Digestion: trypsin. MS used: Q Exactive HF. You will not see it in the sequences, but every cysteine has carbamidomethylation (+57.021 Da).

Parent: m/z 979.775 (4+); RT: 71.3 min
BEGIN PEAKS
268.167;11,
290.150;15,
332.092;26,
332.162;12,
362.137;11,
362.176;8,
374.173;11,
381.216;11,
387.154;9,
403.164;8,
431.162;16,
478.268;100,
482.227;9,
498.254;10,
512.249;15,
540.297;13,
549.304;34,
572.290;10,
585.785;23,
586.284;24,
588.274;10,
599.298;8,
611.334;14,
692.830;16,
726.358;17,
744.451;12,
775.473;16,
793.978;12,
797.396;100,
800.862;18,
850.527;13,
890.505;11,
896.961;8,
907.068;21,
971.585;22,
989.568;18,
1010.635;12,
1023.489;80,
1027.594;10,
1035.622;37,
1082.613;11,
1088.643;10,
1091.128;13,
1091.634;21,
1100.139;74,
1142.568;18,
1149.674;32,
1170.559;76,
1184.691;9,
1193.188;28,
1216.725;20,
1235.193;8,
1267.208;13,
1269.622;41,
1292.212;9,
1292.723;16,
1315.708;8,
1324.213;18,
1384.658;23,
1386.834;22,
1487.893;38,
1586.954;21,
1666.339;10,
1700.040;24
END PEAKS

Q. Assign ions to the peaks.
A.
- b3, 290.150
- APY internal, 332.162
- VDM(ox) internal, 362.137
- PEF internal, 374.173
- y3, 381.216
- EQE internal, 387.154
- y4, 478.268
- b10 2+, 512.249
- b5, 540.297
- y5, 549.304
- b11 2+, 585.785
- b11 2+ M+1, 586.284
- b6, 611.334
- b13 2+, 692.830
- b7, 726.358
- y14 2+, 744.451
- y7, 775.473
- y15 2+, 793.978
- b8, 797.396
- b15-H2O 2+, 800.862
- y16 2+, 850.527
- y8, 890.505
- y17 2+, 907.068
- y18 2+, 971.585
- y9, 989.568
- b10, 1023.489
- y19 2+, 1035.622
- y10, 1088.643
- y20-H2O 2+, 1091.128
- y20-NH3 2+, 1091.634
- y20 2+, 1100.139
- a11, 1142.568
- y21 2+, 1149.674
- b11, 1170.559
- y22-NH3 2+, 1184.691
- y22 2+, 1193.188
- y11, 1216.725
- b12, 1269.622
- y24-NH3 2+, 1315.708
- y24 2+, 1324.213
- b13, 1384.658
- y13, 1386.834
- y14, 1487.893
- y15, 1586.954
- y16, 1700.040

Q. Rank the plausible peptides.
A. {"FAAIHADAPEFVDM(ox)SVEQEILVTGIKVVDLLAPYAK": 0.99}

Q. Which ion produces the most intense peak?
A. The signal at m/z 797.396 is annotated b8: the first 8 residues (FAAIHADA), charge 1+.

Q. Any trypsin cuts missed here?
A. It contains 1, located after K26.

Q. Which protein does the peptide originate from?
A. ATP synthase subunit beta (A0A1P9FG40, Locusta migratoria), residues 160 to 195.